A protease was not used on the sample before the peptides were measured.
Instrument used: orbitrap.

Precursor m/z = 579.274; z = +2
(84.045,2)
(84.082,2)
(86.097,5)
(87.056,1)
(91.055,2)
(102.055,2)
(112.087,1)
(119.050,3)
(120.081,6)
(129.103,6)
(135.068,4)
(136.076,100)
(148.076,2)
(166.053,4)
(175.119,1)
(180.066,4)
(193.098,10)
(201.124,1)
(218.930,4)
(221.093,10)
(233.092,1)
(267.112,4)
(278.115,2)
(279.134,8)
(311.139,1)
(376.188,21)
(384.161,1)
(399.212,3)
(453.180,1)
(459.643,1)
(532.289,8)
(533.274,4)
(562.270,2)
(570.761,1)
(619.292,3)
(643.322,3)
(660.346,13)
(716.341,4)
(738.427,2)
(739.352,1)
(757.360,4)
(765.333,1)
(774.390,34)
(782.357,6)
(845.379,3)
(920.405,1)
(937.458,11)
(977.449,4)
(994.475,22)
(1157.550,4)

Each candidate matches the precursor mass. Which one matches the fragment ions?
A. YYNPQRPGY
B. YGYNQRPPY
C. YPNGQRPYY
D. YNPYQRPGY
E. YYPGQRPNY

(B)
b and y ions with a match: 1 for A, 10 for B, 2 for C, 2 for D and 1 for E.

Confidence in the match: 99%
Fragment matches:
  84.045 imm. Q-NH3
  87.056 imm. N
  112.087 imm. R-NH3
  136.076 imm. Y
  193.098 a2
  221.093 b2
  278.115 internal YN
  279.134 y2
  376.188 y3
  384.161 b3
  399.212 internal NQR
  532.289 y4
  562.270 internal YNQR
  570.761 parent-NH3^2+
  643.322 y5-NH3
  660.346 y5
  757.360 y6-NH3
  765.333 b6-NH3
  774.390 y6
  782.357 b6
  937.458 y7
  977.449 y8-NH3
  994.475 y8